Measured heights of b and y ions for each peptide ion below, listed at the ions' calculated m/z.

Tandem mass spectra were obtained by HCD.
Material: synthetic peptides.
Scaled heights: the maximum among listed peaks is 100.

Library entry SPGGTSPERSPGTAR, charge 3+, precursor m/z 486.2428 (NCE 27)
185.092  10 = b2
242.114  3 = b3
299.135  2 = b4
372.709  1 = y7^2
485.757  8 = y9^2
529.273  9 = y10^2
579.797  8 = y11^2
608.307  17 = y12^2
636.818  100 = y13^2
685.345  6 = y14^2

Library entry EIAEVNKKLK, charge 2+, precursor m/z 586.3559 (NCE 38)
147.113  73 = y1
260.197  38 = y2
314.171  18 = b3
388.292  44 = y3
465.293  11 = y8^2
516.387  23 = y4
630.430  34 = y5
729.498  43 = y6
858.541  40 = y7
929.578  100 = y8

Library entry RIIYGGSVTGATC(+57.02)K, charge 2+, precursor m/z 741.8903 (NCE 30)
147.113  42 = y1
307.143  100 = y2
383.277  10 = b3
408.191  59 = y3
479.228  16 = y4
536.250  19 = y5
538.298  11 = b11^2
546.340  16 = b4
637.297  37 = y6
747.415  11 = b7
846.483  28 = b8
947.531  25 = b9
1004.552  29 = b10
1075.589  62 = b11
1176.637  61 = b12
1336.668  22 = b13

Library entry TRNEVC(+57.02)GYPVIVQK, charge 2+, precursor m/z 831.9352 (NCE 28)
147.113  19 = y1
275.171  46 = y2
374.240  50 = y3
487.324  30 = y4
490.716  24 = b8^2
501.242  6 = b4
539.243  33 = b9^2
588.777  35 = b10^2
600.310  11 = b5
645.319  36 = b11^2
683.445  43 = y6
694.853  9 = b12^2
817.362  6 = b7
980.425  100 = b8
1063.560  7 = y9
1176.547  86 = b10
1289.631  82 = b11
1388.699  90 = b12
1516.758  19 = b13

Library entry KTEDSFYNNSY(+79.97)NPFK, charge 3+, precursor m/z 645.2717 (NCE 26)
147.113  15 = y1
230.150  2 = b2
294.181  5 = y2
359.193  3 = b3
391.234  23 = y3
418.173  7 = y6^2
474.219  8 = b4
475.194  7 = y7^2
493.217  4 = b8^2
505.277  14 = y4
532.216  8 = y8^2
550.238  11 = b9^2
561.251  18 = b5
593.754  10 = b10^2
613.748  5 = y9^2
708.320  100 = b6
748.307  54 = y5
835.339  50 = y6
871.383  39 = b7
949.382  35 = y7
985.426  22 = b8
1063.424  18 = y8
1099.469  4 = b9